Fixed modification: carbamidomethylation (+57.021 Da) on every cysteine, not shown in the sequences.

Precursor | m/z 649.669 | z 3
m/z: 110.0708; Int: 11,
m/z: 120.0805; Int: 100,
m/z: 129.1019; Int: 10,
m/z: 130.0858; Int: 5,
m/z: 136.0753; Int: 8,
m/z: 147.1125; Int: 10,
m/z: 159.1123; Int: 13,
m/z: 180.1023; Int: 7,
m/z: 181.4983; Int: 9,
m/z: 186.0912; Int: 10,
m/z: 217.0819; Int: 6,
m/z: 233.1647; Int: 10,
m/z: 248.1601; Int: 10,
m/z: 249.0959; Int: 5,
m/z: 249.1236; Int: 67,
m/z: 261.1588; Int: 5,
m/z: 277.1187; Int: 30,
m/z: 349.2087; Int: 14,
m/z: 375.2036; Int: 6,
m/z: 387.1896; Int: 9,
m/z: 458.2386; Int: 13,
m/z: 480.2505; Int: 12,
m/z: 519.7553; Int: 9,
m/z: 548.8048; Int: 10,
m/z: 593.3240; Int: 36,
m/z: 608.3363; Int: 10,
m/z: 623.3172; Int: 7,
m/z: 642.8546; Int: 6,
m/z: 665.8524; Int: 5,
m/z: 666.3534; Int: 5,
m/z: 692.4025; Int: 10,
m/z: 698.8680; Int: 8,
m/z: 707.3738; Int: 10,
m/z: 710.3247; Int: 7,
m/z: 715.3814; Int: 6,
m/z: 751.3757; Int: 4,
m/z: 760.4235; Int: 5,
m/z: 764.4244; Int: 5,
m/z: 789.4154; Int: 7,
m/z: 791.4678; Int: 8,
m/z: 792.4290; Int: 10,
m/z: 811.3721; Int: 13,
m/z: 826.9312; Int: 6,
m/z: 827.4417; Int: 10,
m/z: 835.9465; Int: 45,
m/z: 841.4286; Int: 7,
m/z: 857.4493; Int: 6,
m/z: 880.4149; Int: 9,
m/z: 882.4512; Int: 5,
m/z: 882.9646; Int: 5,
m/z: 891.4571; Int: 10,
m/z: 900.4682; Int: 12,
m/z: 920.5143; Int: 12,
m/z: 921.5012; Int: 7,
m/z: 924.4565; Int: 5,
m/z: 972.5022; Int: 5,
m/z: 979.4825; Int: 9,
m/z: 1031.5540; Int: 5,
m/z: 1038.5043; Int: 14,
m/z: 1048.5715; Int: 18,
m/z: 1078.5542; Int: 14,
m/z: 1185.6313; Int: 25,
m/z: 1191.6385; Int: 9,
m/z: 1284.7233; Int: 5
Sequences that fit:
1. FESGIEVHQEVVLMTTK - almost certain
Modified residues: none; Chemical formula: C86H139N21O28S; Calculated monoisotopic mass: 1945.9819 Da; Intensity explained: 59%; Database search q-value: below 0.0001; Species: Toxoplasma gondii
Marked peaks: 120.0805 F immonium; 249.1236 a2; 835.9465 y15++; 277.1187 b2; 1185.6313 y10; 1048.5715 y9; 349.2087 y3; 900.4682 y16++; 920.5143 y8; 480.2505 y4; 110.0708 H immonium; 147.1125 y1; 891.4571 y16-H2O++; 129.1019 y1-H2O; 248.1601 y2; 792.4290 y14++; 707.3738 y12++; 692.4025 y6; 387.1896 ESGI internal; 698.8680 y12-NH3++; 791.4678 y7; 826.9312 y15-H2O++; 642.8546 y11++; 217.0819 ES internal; 1031.5540 y9-NH3; 130.0858 y1-NH3

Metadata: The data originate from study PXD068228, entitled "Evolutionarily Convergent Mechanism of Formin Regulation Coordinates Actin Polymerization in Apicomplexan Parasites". Source organism: Toxoplasma gondii ME49. Bead-bound proteins boiled in reducing buffer, partly separated on 12% Bis-Tris gel, Coomassie-stained, excised, reduced, alkylated, trypsin-digested in gel; 2 h C18 nanoLC on Orbitrap Eclipse, data-dependent HCD MS2. The sample: strain: ME49; extract: in-gel tryptic digest. Proteins were subjected to digestion with trypsin. Data acquired on Orbitrap Eclipse.